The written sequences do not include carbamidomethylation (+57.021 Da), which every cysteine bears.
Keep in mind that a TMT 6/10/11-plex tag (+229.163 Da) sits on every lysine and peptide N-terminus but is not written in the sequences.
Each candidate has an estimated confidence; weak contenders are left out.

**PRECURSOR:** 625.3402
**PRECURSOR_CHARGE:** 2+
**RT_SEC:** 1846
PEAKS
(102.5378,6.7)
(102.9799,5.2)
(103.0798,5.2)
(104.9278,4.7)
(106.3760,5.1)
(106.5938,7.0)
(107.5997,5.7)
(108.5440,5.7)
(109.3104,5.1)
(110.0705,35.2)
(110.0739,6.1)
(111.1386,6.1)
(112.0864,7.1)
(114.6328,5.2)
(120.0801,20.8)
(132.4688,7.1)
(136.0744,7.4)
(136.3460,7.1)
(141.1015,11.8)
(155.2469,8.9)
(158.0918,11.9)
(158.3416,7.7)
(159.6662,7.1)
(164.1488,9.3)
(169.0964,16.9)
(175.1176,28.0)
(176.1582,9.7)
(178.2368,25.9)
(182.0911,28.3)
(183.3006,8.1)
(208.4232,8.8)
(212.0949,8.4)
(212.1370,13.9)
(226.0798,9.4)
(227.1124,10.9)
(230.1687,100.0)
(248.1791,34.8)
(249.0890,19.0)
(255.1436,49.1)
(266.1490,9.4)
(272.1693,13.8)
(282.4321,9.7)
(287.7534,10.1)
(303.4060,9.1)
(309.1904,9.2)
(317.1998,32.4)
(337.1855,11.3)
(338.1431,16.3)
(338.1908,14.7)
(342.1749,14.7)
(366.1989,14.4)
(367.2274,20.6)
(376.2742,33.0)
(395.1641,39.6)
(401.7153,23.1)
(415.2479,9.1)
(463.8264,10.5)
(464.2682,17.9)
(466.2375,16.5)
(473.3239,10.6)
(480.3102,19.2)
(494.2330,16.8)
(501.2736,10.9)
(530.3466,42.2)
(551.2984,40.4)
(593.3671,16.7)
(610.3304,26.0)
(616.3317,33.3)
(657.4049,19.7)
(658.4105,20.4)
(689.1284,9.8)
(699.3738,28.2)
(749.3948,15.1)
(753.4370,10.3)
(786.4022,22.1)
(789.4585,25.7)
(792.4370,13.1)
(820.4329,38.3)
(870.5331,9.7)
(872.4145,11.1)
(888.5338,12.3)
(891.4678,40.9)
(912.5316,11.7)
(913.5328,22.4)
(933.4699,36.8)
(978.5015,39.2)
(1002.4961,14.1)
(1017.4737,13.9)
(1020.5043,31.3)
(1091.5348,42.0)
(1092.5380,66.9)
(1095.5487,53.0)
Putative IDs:
#1 SFSPTAASPR (high, 99%)
Chemical formula: C52[13C]4H89N14[15N]O17
Calculated mass: 1248.6665 Da
Precursor error: -0.6 ppm
Explained intensity: 35%
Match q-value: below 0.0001
Source protein: Pleckstrin homology and RhoGEF domain containing G3 (PLEKHG3, A0ABI8A828)
Location: 1233-1242
Species: Felis catus
Labelled peaks: 112.0864 immonium R-NH3; 120.0801 immonium F; 158.0918 y1-NH3; 175.1176 y1; 230.1687 cleaved tag; 255.1436 y2-NH3; 272.1693 y2; 317.1998 b1; 342.1749 y3-NH3; 464.2682 b2; 501.2736 y5; 551.2984 b3; 616.3317 precursor-H2O^2; 699.3738 y7; 749.3948 b5; 786.4022 y8; 792.4370 a6; 820.4329 b6; 891.4678 b7; 933.4699 y9; 978.5015 b8

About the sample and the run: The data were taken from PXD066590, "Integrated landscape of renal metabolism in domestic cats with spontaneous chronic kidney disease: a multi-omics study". The material is from Felis catus. Experimental condition: material: kidney cortex. Peptides were generated by digestion with trypsin. These spectra were measured on Orbitrap Fusion Lumos.